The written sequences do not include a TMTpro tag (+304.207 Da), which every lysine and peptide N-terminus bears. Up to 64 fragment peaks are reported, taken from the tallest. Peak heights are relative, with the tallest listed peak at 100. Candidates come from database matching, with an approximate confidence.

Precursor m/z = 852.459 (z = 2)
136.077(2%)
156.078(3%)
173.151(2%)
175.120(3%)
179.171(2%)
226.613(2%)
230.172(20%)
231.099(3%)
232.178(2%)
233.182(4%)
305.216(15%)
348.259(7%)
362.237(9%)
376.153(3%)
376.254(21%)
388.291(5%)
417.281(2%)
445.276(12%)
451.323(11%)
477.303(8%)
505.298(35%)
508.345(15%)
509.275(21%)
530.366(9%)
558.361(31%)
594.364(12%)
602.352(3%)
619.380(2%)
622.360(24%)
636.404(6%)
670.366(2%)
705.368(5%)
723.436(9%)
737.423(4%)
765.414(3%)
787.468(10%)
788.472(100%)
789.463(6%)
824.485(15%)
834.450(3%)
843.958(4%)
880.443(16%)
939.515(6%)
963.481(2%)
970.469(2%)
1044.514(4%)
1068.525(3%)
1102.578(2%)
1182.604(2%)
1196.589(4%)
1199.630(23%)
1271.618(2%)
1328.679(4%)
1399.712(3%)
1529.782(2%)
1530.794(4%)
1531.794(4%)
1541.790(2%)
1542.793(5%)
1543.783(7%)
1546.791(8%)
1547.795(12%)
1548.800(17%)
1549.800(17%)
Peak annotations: {"136.077": "imm. Y", "305.216": "intact tag", "348.259": "a_1", "376.153": "internal-PYD", "376.254": "b_1", "451.323": "y_1", "477.303": "a_2", "505.298": "b_2", "508.345": "y_2", "602.352": "b_3", "619.380": "y_3-17", "636.404": "y_3", "723.436": "y_4", "737.423": "a_4", "765.414": "b_4", "824.485": "y_5", "843.958": "precursor-17(2+)", "880.443": "b_5", "939.515": "y_6", "963.481": "b_6-18", "1068.525": "b_7", "1102.578": "y_7", "1182.604": "y_8-17", "1196.589": "b_8", "1199.630": "y_8", "1328.679": "y_9"}
Best candidate: AEPYDTSQGK (fairly high, 90%)
Mods: only the fixed ones; Calculated monoisotopic mass: 1702.9023 Da; Bond coverage: 9 of 9; Precursor neutral mass: 1702.903 Da; Stretches of unproven order: none

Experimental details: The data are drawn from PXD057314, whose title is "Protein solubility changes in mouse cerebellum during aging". Source species: Mus musculus. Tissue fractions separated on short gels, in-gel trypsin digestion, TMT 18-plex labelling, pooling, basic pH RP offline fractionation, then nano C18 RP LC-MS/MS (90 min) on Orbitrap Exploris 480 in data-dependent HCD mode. Conditions of this sample: run type: fraction series; material: cerebellum; fraction: 54. Protein digestion was performed with trypsin. For these measurements the instrument was Orbitrap Exploris 480 and fragmentation was done by HCD.